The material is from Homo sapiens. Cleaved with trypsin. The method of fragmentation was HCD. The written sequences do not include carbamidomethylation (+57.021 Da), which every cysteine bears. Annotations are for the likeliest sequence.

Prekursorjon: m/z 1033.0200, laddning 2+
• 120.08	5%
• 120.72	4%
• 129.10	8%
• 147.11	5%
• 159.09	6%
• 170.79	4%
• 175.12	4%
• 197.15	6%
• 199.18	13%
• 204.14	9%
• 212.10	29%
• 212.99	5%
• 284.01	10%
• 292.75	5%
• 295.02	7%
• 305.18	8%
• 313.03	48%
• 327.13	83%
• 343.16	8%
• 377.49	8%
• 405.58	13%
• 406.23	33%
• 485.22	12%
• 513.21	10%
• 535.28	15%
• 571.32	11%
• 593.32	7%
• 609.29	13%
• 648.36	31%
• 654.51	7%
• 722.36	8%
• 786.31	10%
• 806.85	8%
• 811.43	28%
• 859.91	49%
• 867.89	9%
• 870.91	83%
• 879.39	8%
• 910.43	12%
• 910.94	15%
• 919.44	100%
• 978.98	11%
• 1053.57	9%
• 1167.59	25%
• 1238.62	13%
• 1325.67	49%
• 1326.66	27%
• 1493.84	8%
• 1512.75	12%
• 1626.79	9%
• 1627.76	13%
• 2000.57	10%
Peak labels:
m/z 147.11: y1
m/z 204.14: y2
m/z 305.18: y3
m/z 406.23: y4
m/z 535.28: y5
m/z 648.36: y6
m/z 811.43: y7
m/z 1167.59: y10
m/z 1238.62: y11
m/z 1325.67: y12
m/z 1626.79: y14
m/z 870.91: y15 2+
m/z 919.44: y16 2+
m/z 129.10: y1-H2O
m/z 910.43: y16-H2O 2+
m/z 722.36: b6-NH3
m/z 1512.75: b13-NH3
m/z 199.18: a2
m/z 212.10: PN internal
m/z 327.13: PND internal
m/z 513.21: PNDW internal
m/z 159.09: imm(W)
m/z 910.94: y16-H2O 2+ isotope
Best hit: LLPNDWSADQLYLETTGK selected as M+1
Conf.: 70%
Runners-up: LLPN(deam)DWSADQLYLETTGK (20%)
Protein: 2-phosphoxylose phosphatase 1 (PXYLP1, Q8TE99)